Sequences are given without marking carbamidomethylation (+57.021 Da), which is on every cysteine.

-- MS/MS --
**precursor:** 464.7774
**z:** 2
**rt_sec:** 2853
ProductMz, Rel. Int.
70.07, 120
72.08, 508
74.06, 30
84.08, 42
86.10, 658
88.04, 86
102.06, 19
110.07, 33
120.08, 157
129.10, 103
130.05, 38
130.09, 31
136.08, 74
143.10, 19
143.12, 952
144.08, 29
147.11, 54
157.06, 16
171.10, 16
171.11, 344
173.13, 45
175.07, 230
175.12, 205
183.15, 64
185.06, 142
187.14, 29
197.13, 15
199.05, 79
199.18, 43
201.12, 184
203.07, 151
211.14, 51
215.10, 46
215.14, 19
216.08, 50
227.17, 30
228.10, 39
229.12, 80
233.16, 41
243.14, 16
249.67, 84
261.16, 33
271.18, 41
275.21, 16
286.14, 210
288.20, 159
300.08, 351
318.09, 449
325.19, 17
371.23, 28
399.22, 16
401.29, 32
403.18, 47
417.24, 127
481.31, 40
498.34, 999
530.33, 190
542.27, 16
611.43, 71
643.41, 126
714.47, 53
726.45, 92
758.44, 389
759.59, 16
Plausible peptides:
#1 AVDLLELR (99%)
Modifications: none; Molecular formula: C41H73N11O13; Calculated monoisotopic mass: 927.5389 Da; Error: +1.4 ppm; Explained intensity: 53%; Cleavages seen: 6 of 7; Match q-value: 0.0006; Protein: Signal recognition particle subunit SRP68 (PSYICH_LOCUS7921, A0A9P0CZQ6); Organism: Psylliodes chrysocephalus; Order taken from the database: A1-V2
Peak assignments: 72.08 = V immonium; 86.10 = L/I immonium; 88.04 = D immonium; 102.06 = E immonium; 143.12 = a2; 171.11 = b2; 175.12 = y1; 199.18 = int LL-CO; 201.12 = int DL-CO; 215.10 = int VD; 215.14 = int LE-CO; 227.17 = int LL; 229.12 = int DL; 243.14 = int LE; 271.18 = y2-NH3; 286.14 = b3; 288.20 = y2; 371.23 = a4; 399.22 = b4; 417.24 = y3; 530.33 = y4; 643.41 = y5; 758.44 = y6
Likely interfering peptide: DSDIPLLR/2 at m/z 464.76, with 203.07 = b2; 318.09 = b3; 401.29 = y3; 498.34 = y4; 611.43 = y5; 726.45 = y6

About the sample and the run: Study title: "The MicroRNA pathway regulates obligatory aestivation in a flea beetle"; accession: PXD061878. Sample source (organism): Psylliodes chrysocephalus. Recorded for this sample: material: whole body, adult females (pool of 4). Protease: trypsin. Instrument: Q Exactive (fragmentation by HCD).